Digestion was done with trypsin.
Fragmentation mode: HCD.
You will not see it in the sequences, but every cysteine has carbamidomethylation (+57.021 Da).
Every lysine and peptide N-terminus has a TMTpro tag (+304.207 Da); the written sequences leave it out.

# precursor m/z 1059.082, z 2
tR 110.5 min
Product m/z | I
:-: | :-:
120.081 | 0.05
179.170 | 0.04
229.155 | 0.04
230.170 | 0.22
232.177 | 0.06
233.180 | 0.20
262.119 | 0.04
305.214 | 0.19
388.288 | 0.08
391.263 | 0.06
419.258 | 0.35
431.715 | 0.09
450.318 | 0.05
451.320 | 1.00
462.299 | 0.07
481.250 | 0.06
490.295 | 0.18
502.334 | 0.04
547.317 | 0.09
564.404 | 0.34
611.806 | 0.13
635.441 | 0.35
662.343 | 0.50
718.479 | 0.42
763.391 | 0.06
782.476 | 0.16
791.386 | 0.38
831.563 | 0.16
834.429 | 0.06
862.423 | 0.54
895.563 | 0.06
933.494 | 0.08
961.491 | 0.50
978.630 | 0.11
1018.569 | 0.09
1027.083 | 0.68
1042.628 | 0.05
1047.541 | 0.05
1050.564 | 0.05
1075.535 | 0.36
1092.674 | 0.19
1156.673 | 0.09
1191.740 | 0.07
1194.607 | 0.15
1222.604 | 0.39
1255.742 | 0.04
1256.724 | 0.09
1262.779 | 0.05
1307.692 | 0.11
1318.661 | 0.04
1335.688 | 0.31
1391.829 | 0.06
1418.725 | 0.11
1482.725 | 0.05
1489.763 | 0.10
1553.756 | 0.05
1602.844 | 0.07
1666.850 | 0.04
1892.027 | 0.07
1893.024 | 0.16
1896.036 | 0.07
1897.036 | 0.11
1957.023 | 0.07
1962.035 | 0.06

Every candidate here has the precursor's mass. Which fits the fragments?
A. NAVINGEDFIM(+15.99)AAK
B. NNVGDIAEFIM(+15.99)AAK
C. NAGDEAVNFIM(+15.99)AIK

Answer: C
Tally of matched b and y ions: 4 for A, 3 for B and 21 for C.

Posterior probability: 99%
Matched peaks:
120.081 → Imm-F
262.119 → int. NF
305.214 → whole tag
391.263 → a1
419.258 → b1
451.320 → y1
462.299 → a2
490.295 → b2
547.317 → b3
564.404 → y2
635.441 → y3
662.343 → b4
718.479 → y4-CH4SO
763.391 → a5
782.476 → y4
791.386 → b5
831.563 → y5-CH4SO
834.429 → a6
862.423 → b6
895.563 → y5
933.494 → a7
961.491 → b7
978.630 → y6-CH4SO
1027.083 → prec-CH4SO++
1042.628 → y6
1047.541 → a8
1050.564 → prec-NH3++
1075.535 → b8
1092.674 → y7-CH4SO
1156.673 → y7
1191.740 → y8-CH4SO
1194.607 → a9
1222.604 → b9
1255.742 → y8
1262.779 → y9-CH4SO
1307.692 → a10
1318.661 → b10-NH3
1335.688 → b10
1391.829 → y10-CH4SO
1418.725 → b11-CH4SO
1482.725 → b11
1489.763 → b12-CH4SO
1553.756 → b12
1602.844 → b13-CH4SO
1666.850 → b13